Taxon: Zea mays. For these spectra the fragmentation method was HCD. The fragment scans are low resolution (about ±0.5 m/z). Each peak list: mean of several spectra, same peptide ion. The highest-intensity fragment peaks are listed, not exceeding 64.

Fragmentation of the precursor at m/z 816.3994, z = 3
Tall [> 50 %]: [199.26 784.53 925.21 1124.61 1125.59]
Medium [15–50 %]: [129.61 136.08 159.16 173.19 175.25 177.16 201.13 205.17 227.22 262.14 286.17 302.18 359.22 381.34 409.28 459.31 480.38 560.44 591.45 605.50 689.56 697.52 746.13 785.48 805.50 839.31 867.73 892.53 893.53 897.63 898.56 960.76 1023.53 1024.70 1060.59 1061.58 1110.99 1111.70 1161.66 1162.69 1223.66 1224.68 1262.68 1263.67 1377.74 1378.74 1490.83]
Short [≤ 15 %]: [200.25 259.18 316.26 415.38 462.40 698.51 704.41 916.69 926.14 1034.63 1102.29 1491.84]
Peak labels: a2 = 199.26, y7 = 784.53, y16²⁺ = 925.21, y8 = 897.63, y12 = 1377.74, y15²⁺ = 867.73, b19²⁺ = 1023.53, y6 = 697.52, y9 = 1060.59, y17²⁺ = 960.76, y11 = 1262.68, y5 = 560.44, y10 = 1161.66, imm(W) = 159.16, y7 isotope = 785.48, b2 = 227.22, y13²⁺ = 746.13, y12 isotope = 1378.74, y4 = 459.31, y9 isotope = 1061.58, imm(Y) = 136.08, y12²⁺ = 689.56, y14²⁺ = 839.31, y13 = 1490.83, y8 isotope = 898.56, y1 = 175.25, y11 isotope = 1263.67, y20²⁺ = 1110.99, y10 isotope = 1162.69, y13 isotope = 1491.84, y6 isotope = 698.51, y20-H2O²⁺ = 1102.29
Best candidate: LLGDEAN[Deamidated]GWLDTTYLSHTGNIR
Confidence: high, 99%
Modified residues: deamidation on N7
Molecular formula: C107H163N29O37